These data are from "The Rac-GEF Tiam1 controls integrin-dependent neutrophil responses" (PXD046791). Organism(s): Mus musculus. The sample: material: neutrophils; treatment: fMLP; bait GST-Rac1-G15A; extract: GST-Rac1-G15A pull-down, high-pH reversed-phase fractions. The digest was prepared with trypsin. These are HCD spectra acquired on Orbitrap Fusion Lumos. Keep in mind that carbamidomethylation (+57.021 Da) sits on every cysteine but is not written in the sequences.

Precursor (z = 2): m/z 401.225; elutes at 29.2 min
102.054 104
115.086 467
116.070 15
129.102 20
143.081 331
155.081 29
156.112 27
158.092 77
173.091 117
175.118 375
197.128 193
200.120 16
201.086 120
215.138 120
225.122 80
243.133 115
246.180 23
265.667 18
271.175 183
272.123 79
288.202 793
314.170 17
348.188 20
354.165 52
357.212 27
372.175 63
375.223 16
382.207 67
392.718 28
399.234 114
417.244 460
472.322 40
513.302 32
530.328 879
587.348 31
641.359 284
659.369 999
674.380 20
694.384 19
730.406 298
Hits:
- AAELELR 99%
PTMs: none
Elemental formula: C34H60N10O12
Calculated monoisotopic mass: 800.4392 Da
Explained intensity: 91%
Backbone bonds with an ion: 6 of 6
Species: Mus musculus
Observed mass: 800.435 Da
Order not fixed by the main ion series: none
Fragment ions: 102.054 [E immonium] | 115.086 [a2] | 143.081 [b2] | 158.092 [y1-NH3] | 173.091 [internal-AE-CO] | 175.118 [y1] | 201.086 [internal-AE] | 215.138 [internal-EL-CO] | 225.122 [internal-EL-H2O] | 243.133 [internal-EL] | 265.667 [y4^2+] | 271.175 [y2-NH3] | 272.123 [b3] | 288.202 [y2] | 314.170 [internal-AEL] | 354.165 [internal-ELE-H2O] | 372.175 [internal-ELE] | 399.234 [y3-H2O] | 417.244 [y3] | 513.302 [y4-NH3] | 530.328 [y4] | 641.359 [y5-H2O] | 659.369 [y5] | 730.406 [y6]